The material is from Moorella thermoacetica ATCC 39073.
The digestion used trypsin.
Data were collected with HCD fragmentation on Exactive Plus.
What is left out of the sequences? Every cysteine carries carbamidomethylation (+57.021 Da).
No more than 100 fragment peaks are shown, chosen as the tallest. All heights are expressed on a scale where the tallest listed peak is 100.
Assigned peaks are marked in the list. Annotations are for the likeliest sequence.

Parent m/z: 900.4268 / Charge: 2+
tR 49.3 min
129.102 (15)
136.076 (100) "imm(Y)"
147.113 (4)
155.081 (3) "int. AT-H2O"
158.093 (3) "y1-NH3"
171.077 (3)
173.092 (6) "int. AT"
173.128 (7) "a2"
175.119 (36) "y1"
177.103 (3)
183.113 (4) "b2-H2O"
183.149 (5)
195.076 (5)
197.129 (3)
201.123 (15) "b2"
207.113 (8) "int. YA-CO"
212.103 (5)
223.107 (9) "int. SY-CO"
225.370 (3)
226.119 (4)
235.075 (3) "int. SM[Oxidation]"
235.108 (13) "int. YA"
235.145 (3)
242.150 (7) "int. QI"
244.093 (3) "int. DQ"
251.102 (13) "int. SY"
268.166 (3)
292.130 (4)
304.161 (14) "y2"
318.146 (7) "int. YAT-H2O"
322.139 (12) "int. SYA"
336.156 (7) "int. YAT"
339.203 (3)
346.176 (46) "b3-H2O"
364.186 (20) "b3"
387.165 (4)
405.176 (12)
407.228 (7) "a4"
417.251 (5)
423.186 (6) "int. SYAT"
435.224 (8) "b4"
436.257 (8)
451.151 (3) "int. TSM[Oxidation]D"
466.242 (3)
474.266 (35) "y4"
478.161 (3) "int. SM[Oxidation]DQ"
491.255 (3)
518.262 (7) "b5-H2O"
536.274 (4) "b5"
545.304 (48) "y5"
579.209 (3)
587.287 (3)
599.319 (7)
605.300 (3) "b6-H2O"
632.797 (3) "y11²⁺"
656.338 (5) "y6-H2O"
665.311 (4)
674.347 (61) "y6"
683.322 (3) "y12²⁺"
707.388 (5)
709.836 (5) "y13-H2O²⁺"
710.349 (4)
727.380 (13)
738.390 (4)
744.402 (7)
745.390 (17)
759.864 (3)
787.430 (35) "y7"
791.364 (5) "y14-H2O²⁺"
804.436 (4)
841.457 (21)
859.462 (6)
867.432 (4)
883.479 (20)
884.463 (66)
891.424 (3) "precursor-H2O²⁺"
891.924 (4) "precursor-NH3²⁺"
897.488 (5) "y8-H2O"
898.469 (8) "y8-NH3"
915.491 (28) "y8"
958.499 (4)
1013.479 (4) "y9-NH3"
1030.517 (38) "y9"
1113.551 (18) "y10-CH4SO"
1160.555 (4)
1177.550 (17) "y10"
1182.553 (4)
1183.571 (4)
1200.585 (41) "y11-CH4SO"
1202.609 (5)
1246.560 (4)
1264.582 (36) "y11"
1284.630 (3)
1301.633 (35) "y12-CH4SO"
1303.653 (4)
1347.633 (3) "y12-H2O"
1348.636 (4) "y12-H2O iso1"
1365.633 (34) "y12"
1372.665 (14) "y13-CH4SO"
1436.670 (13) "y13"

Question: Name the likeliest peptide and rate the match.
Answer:
  LSYATSM[Oxidation]DQIEAGLER | 99%

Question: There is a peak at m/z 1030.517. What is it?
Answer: mz=1030.517; ion=y9; description=the last 9 residues (DQIEAGLER), charge 1+